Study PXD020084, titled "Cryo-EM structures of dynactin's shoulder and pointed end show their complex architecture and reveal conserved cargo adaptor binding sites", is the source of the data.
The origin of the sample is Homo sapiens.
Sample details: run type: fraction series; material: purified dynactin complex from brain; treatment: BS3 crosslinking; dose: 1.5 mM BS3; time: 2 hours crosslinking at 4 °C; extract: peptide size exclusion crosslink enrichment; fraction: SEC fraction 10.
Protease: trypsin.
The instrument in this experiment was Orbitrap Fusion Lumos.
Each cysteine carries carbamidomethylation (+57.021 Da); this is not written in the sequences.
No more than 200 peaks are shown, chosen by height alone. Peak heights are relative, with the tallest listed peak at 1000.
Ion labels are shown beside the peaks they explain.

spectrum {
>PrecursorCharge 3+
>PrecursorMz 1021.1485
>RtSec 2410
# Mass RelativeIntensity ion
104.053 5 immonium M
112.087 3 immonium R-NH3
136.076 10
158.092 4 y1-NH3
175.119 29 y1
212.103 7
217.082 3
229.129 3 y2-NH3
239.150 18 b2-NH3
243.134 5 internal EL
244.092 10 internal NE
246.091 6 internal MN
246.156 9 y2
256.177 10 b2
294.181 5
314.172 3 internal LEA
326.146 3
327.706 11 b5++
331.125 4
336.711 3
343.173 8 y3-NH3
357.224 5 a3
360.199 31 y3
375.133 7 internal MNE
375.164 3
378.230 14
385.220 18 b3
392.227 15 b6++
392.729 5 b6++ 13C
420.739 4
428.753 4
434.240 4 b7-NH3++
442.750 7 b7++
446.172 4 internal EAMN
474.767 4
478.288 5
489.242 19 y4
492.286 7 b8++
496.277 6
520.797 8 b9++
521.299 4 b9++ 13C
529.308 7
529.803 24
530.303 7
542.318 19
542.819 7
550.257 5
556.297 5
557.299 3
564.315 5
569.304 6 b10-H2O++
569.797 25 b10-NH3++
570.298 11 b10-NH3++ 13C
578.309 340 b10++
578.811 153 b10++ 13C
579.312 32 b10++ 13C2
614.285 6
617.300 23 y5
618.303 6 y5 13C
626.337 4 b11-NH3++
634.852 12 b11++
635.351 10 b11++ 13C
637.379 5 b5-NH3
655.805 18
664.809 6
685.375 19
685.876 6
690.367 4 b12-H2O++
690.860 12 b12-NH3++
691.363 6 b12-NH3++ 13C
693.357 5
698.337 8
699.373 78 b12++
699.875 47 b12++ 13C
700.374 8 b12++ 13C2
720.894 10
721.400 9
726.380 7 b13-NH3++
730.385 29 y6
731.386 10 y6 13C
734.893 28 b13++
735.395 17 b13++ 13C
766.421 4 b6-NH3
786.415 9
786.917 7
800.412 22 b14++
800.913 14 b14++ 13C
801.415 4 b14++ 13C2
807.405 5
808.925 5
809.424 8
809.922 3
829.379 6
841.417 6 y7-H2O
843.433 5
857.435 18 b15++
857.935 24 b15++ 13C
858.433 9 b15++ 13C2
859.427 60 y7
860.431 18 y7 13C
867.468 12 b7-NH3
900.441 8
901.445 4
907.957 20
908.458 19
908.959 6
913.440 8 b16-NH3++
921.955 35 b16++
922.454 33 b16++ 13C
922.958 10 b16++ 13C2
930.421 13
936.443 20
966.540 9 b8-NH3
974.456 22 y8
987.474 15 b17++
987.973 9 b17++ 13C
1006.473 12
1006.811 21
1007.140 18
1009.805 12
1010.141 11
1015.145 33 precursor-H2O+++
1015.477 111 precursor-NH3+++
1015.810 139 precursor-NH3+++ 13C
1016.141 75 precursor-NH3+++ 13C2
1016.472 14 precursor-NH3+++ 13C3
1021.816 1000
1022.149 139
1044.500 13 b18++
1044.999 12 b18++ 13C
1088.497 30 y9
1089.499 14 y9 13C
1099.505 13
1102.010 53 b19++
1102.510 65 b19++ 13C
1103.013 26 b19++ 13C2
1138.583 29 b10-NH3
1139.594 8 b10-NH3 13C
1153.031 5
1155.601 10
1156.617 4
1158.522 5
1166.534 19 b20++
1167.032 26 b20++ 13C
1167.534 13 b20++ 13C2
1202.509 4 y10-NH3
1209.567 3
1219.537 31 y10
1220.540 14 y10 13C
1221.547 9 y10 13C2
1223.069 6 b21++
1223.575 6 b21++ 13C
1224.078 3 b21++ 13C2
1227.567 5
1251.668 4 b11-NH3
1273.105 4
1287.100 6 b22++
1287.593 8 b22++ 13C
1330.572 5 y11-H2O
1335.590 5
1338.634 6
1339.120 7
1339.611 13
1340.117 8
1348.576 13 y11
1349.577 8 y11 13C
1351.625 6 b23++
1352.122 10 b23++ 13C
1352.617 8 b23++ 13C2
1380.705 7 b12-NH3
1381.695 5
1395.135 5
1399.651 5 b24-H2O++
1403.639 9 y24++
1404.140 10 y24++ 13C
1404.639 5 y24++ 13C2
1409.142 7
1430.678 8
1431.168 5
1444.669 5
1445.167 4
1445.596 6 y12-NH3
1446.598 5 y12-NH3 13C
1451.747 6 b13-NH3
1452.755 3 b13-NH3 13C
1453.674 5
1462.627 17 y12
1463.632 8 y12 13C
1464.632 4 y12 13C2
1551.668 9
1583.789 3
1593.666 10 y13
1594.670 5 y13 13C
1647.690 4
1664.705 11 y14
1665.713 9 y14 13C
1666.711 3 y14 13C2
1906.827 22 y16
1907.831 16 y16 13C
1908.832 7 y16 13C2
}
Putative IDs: {"VRELRETVGDLEAMNEMNDELQENAR": "confident, 99%"}
Modifications: none
Calculated mass: 3060.4241 Da
Mass error: -0.1 ppm
Backbone bonds with an ion: 23 of 25
From protein: Dynactin subunit 1 (DCTN1, Q14203)
Protein positions: 454-479
Organism: Homo sapiens
Observed mass: 3060.424 Da
Stretches of unproven order: V1-R2, L4-R5